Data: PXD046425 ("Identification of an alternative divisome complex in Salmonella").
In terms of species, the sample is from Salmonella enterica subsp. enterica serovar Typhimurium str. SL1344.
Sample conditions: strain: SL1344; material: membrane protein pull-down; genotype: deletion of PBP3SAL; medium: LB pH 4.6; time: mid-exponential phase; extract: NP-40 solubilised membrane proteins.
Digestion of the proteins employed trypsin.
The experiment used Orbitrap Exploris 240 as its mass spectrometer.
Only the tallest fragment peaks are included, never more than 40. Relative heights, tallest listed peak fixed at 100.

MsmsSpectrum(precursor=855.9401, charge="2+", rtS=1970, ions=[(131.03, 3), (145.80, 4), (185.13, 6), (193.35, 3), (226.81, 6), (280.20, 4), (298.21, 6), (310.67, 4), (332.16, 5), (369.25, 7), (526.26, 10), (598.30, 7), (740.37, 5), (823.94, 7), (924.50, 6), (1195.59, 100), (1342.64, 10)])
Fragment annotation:
1195.59	y11
526.26	y4
1342.64	y12
823.94	parent-CH4SO²⁺
598.30	y11²⁺
369.25	b4
924.50	y8
298.21	b3
185.13	b2
740.37	y6
332.16	int. LAM(+15.99)
280.20	b3-H2O
ID: LALAM(+15.99)PSSALVDTYSR
Reliability: 90%
Monoisotopic mass: 1709.8658 Da | Precursor error: -0.1 ppm | Matched intensity: 90% | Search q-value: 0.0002